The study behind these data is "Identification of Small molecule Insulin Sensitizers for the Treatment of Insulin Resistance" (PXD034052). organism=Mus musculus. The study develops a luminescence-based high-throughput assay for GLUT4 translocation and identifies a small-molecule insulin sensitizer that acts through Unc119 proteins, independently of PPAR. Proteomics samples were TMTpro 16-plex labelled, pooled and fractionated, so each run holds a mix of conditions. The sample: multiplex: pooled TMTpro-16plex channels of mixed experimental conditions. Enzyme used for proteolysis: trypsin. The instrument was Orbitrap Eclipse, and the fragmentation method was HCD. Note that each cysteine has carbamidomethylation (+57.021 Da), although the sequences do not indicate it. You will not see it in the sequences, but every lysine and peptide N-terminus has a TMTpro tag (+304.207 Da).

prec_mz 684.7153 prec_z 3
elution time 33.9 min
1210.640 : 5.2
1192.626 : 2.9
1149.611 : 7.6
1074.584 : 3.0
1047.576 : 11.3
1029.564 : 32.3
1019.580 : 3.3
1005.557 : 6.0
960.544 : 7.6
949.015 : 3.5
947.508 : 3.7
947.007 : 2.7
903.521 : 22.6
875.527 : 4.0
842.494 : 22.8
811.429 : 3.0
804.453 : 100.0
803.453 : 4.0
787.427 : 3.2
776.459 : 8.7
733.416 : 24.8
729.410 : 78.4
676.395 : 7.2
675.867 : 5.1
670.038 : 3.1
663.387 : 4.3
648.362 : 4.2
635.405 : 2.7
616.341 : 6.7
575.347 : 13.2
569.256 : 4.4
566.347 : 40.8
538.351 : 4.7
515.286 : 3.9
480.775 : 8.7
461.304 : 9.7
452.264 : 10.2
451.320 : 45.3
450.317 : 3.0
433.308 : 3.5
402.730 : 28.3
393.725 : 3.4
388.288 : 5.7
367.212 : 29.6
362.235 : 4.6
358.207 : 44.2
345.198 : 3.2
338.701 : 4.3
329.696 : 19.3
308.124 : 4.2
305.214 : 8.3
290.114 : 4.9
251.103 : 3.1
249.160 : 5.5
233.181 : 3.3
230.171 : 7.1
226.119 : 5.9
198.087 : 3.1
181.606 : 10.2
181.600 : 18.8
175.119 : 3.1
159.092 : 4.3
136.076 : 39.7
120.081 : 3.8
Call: GVNTGAVGSYIYDK
Confidence in the match: high
Other candidates: none
Elemental formula: C80[13C]14H148N18[15N]4O28; Calculated monoisotopic mass: 2051.1185 Da; Bond coverage: 13 of 13; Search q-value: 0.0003; Source protein: Cysteine-rich protein 2 (Crip2, Q9DCT8); Protein positions: 187-200; Residues whose order the peaks leave open: none
Labelled peaks:
1210.640 : 5.2 b10
1192.626 : 2.9 b10-H2O
1149.611 : 7.6 y7
1074.584 : 3.0 y6-H2O
1047.576 : 11.3 b9
1029.564 : 32.3 b9-H2O
1019.580 : 3.3 a9
1005.557 : 6.0 y5
960.544 : 7.6 b8
949.015 : 3.5 none
947.508 : 3.7 none
947.007 : 2.7 none
903.521 : 22.6 b7
875.527 : 4.0 a7
842.494 : 22.8 y4
811.429 : 3.0 none
804.453 : 100.0 b6
803.453 : 4.0 none
787.427 : 3.2 b6-NH3
776.459 : 8.7 a6
733.416 : 24.8 b5
729.410 : 78.4 y3
676.395 : 7.2 b4
675.867 : 5.1 none
670.038 : 3.1 none
663.387 : 4.3 none
648.362 : 4.2 none
635.405 : 2.7 none
616.341 : 6.7 none
575.347 : 13.2 b3
569.256 : 4.4 none
566.347 : 40.8 y2
538.351 : 4.7 none
515.286 : 3.9 none
480.775 : 8.7 none
461.304 : 9.7 b2
452.264 : 10.2 none
451.320 : 45.3 y1
450.317 : 3.0 none
433.308 : 3.5 a2
402.730 : 28.3 none
393.725 : 3.4 none
388.288 : 5.7 none
367.212 : 29.6 none
362.235 : 4.6 b1
358.207 : 44.2 none
345.198 : 3.2 none
338.701 : 4.3 none
329.696 : 19.3 none
308.124 : 4.2 internal GSY
305.214 : 8.3 intact tag
290.114 : 4.9 internal GSY-H2O
251.103 : 3.1 internal SY
249.160 : 5.5 none
233.181 : 3.3 none
230.171 : 7.1 none
226.119 : 5.9 none
198.087 : 3.1 none
181.606 : 10.2 none
181.600 : 18.8 none
175.119 : 3.1 none
159.092 : 4.3 none
136.076 : 39.7 imm(Y)
120.081 : 3.8 none